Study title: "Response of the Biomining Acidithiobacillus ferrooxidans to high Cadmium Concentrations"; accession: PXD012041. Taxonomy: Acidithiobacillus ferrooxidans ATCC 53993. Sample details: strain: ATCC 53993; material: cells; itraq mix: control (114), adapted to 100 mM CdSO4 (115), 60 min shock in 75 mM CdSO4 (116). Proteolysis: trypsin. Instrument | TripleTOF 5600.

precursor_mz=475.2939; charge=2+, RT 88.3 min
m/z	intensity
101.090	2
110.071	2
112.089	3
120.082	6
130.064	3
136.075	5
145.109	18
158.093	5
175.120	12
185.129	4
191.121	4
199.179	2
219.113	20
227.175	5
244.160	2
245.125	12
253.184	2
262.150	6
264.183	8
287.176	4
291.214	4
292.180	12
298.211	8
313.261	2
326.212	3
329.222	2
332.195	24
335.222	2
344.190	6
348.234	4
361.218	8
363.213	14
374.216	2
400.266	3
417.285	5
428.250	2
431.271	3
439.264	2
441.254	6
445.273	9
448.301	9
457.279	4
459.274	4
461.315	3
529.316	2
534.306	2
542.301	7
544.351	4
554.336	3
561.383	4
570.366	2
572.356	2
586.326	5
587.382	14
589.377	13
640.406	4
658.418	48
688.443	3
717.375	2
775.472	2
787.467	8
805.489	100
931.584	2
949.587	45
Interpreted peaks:
175.120 → y(1) +R
262.150 → y(2) +S
361.218 → y(3) +V
587.382 → y(5) +LL
658.418 → y(6) +A
292.180 → b(1) +(+144.10)-F
363.213 → b(2) +A
589.377 → b(4) +LL
688.443 → b(5) +V
775.472 → b(6) +S
158.093 → y(1)-NH3
245.125 → y(2)-NH3
344.190 → y(3)-NH3
457.279 → y(4)-NH3
570.366 → y(5)-NH3
640.406 → y(6)-H2O
264.183 → a(1)
335.222 → a(2)
448.301 → a(3)
561.383 → a(4)
949.587 → prec
298.211 → int(ALL)
120.082 → imm(F)
145.109 → intact tag
Candidate: (+144.10)-FALLVSR
Assignment confidence: confident
Molecular formula: C42[13C]3H76N11[15N]O10 | Theoretical neutral mass: 948.5878 Da | Precursor mass error: -15.3 ppm | Explained intensity: 49% | Backbone bonds with an ion: 5 of 6 | Protein: 6,7-dimethyl-8-ribityllumazine synthase (ribH, B5ELV8) | Position in protein: 16-22 | Protein's organism: Acidithiobacillus ferrooxidans | Neutral mass: 948.573 Da | Stretches of unproven order: none